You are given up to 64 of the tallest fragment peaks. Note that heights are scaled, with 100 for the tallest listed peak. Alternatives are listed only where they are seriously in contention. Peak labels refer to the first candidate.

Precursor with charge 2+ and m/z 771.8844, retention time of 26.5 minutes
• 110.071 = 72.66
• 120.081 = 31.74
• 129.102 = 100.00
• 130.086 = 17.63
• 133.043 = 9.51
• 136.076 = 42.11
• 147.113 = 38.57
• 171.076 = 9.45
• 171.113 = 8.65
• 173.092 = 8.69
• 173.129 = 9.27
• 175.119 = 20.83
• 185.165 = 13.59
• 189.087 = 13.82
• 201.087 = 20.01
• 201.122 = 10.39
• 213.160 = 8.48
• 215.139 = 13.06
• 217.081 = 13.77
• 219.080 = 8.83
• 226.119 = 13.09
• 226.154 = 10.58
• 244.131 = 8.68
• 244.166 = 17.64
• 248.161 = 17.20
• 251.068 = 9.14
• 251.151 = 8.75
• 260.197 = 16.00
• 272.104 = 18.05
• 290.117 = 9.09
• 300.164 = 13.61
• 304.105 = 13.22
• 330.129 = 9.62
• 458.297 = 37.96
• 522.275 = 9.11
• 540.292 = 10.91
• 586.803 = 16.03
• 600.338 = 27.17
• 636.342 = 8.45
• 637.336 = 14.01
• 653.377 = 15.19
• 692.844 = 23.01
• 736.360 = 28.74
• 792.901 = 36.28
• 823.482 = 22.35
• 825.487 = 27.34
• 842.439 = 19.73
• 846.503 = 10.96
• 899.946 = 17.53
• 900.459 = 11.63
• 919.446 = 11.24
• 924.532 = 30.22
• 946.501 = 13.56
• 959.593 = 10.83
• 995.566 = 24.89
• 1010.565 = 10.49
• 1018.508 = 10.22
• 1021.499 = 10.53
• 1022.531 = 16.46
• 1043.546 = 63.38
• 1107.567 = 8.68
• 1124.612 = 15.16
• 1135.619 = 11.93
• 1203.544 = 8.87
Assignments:
147.11 y1 +K
540.29 y5
653.38 y6 +L
823.48 y8 +GI
924.53 y9 +T
995.57 y10 +A
1124.61 y11 +E
219.08 b2 +MS
290.12 b3 +A
129.10 y1-H2O
130.09 y1-NH3
201.12 y2-NH3
636.34 y6-NH3
1107.57 y11-NH3
272.10 b3-H2O
330.13 internal-AEE
110.07 immonium H
Rank 1: MSAEEATGILNHAAK
Match probability: 99%
Modified residues: none
Molecular formula: C64H107N19O23S
Calculated mass: 1541.7508 Da
Precursor mass error: +2.2 ppm
Intensity explained: 35%
Protein: inorganic diphosphatase (pdam_00009483, A0A3M6TGC5)
Protein positions: 288-302
Observed mass: 1541.754 Da

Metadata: Organism of origin: Pocillopora acuta. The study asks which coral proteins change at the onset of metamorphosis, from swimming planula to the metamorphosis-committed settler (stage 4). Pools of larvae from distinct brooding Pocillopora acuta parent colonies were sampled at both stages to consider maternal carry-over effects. Recorded for this sample: material: whole larvae (pool of 10); time: stage 4 settler. Proteins were digested with trypsin. These are HCD spectra acquired on Q Exactive HF.